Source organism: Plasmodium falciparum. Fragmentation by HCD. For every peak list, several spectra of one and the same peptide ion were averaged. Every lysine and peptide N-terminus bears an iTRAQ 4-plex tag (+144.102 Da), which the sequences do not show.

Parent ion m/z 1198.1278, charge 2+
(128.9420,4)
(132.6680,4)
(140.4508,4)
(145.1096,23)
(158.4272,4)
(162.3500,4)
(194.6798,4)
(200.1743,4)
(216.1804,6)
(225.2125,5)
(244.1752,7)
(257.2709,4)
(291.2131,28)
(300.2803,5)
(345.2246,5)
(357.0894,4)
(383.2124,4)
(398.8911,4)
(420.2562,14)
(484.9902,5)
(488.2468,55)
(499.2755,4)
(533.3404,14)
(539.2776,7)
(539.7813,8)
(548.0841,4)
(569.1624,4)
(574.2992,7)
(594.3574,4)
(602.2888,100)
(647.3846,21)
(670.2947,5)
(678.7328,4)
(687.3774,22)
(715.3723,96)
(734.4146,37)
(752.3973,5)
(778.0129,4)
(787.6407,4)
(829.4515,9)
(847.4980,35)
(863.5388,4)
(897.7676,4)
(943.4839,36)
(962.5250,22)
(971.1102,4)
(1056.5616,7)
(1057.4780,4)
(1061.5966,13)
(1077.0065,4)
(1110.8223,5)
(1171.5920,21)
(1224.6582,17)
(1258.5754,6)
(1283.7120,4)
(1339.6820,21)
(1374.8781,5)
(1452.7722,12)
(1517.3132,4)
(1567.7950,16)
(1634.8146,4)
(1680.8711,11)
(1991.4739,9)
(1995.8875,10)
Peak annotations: 145.1096 [cleaved tag], 216.1804 [a1+], 244.1752 [b1+], 291.2131 [y1+], 345.2246 [a2+], 420.2562 [y2+], 488.2468 [b3+], 533.3404 [y3+], 574.2992 [a4+], 602.2888 [b4+], 647.3846 [y4+], 687.3774 [a5+], 715.3723 [b5+], 734.4146 [y5+], 847.4980 [y6+], 943.4839 [b7+], 962.5250 [y7+], 1056.5616 [b8+], 1061.5966 [y8+], 1171.5920 [b9+], 1224.6582 [y9+], 1339.6820 [y10+], 1452.7722 [y11+], 1567.7950 [y12+], 1680.8711 [y13+]
Interpretation: VEDNIIDLDYVDLSNLEK
Confidence in the match: high
Modified residues: only the fixed ones
Calculated mass: 2394.2410 Da
Share of listed intensity explained: 77%
Bonds covered: 16 of 17